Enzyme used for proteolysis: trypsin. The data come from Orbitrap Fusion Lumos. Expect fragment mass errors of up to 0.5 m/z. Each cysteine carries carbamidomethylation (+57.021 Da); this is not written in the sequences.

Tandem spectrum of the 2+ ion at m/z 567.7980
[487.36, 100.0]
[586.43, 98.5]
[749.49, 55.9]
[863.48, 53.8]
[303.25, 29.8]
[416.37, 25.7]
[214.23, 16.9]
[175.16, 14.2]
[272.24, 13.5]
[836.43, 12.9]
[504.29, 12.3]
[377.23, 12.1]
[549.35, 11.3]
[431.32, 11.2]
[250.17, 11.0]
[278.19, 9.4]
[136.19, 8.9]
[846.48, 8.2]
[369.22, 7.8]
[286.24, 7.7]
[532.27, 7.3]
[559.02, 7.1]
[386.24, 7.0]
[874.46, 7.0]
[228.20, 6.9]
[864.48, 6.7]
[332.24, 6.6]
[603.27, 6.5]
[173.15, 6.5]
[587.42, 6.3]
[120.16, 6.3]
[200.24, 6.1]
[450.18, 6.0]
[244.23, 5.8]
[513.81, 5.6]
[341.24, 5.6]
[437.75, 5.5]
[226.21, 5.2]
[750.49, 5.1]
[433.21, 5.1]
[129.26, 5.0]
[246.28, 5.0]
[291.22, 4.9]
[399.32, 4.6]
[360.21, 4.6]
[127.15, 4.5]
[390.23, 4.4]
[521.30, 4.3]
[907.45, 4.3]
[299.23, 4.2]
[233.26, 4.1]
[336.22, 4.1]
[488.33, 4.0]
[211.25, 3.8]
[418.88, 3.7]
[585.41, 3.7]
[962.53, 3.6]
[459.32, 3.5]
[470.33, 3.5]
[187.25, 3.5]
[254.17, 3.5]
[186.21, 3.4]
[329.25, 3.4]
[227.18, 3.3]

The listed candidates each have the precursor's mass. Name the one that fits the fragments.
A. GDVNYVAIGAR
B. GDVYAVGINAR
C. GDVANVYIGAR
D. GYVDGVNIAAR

Option A. Matched b and y ions per candidate: 14 for A, 7 for B, 8 for C and 3 for D.

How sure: 99%
Peaks accounted for:
487.36 → y5
586.43 → y6
749.49 → y7
863.48 → y8
303.25 → y3
416.37 → y4
175.16 → y1
272.24 → b3
549.35 → b5
136.19 → immonium Y
846.48 → y8-NH3
369.22 → b4-NH3
286.24 → y3-NH3
532.27 → b5-NH3
386.24 → b4
228.20 → y2-H2O
864.48 → y8 M+1
173.15 → b2
587.42 → y6 M+1
750.49 → y7 M+1
246.28 → y2
399.32 → y4-NH3
521.30 → a5
488.33 → y5 M+1
962.53 → y9
470.33 → y5-NH3
254.17 → b3-H2O